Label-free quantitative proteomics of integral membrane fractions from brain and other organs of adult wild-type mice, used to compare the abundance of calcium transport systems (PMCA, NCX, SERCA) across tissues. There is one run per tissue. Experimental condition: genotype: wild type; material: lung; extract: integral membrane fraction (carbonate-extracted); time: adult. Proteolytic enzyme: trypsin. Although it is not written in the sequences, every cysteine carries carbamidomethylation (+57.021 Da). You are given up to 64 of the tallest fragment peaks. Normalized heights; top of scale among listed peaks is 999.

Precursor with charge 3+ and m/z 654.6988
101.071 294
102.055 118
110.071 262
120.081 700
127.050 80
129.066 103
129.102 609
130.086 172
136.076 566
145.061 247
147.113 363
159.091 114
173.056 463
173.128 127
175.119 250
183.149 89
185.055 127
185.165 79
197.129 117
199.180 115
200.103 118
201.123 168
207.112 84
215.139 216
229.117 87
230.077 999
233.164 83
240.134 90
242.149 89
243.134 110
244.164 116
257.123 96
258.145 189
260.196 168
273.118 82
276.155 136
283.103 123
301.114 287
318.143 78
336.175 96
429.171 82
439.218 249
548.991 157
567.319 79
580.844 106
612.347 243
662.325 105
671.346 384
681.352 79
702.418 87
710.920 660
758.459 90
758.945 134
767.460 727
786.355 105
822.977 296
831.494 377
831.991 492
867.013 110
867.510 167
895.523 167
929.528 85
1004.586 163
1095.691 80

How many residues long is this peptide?
Its length is 17 residues.

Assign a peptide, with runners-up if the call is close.
#1 DGGAQLLFRPLLNKYEK (confidence 0.99)

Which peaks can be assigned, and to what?
b3+ 230.077 | y12++ 767.460 | F immonium 120.081 | y11++ 710.920 | y1-H2O+ 129.102 | Y immonium 136.076 | y13++ iso1 831.991 | b2+ 173.056 | y13++ 831.494 | y1+ 147.113 | y13-NH3++ 822.977 | Q immonium 101.071 | b4+ 301.114 | y3+ 439.218 | a2+ 145.061 | y2-H2O+ 258.145 | y1-NH3+ 130.086 | y14++ iso1 867.510 | y15++ 895.523 | y8+ 1004.586 | y2+ 276.155 | y12-NH3++ 758.945 | b4-H2O+ 283.103 | E immonium 102.055 | int(AQ) 200.103 | y14++ 867.013 | y9++ 580.844 | int(GA) 129.066 | int(GAQ) 257.123 | y12-H2O++ 758.459 | int(QL) 242.149 | b5+ 429.171 | a4+ 273.118 | y5+ 681.352 | y4+ 567.319

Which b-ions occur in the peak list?
b2, b3, b4 and b5.